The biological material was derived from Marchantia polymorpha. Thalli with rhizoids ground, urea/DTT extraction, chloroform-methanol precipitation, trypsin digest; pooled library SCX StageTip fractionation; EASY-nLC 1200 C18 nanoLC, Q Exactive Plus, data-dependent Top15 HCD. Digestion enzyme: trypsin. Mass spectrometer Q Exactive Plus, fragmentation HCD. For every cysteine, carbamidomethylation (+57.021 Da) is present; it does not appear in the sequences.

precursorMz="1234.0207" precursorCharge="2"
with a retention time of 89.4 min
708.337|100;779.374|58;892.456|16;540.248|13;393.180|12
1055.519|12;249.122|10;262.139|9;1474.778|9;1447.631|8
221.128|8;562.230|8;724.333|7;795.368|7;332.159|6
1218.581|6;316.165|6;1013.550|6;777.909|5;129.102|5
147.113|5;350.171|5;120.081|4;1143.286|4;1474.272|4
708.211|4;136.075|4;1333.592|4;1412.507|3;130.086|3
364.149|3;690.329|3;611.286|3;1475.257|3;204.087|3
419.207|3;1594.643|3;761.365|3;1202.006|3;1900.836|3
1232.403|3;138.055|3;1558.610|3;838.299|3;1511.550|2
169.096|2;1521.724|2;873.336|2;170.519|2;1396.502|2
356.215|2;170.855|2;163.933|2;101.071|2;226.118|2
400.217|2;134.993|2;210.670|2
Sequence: TFTFDNM[+15.9949]M[+15.9949]NDYYIAPAFMDK
Confidence in the match: 0.99
Elemental formula: C111H155N23O35S3 | Explained intensity: 77% | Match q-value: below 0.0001 | Neutral mass: 2466.027 Da | Order not fixed by the main ion series: T1-F2, F4-M7
Interpreted peaks:
imm. F	120.081
y1-18	129.102
y1-17	130.086
imm. Y	136.075
y1	147.113
int. AP	169.096
a2	221.128
b2	249.122
y2	262.139
int. PAF	316.165
b3-18	332.159
b3	350.171
int. TFD	364.149
y3	393.180
y4	540.248
int. PAFMD	562.230
y5	611.286
y6-18	690.329
y6	708.337
y12^2	724.333
y7-18	761.365
y7	779.374
b7	873.336
y8	892.456
y9	1055.519
y10	1218.581
b10-17	1232.403
y11	1333.592
b11	1412.507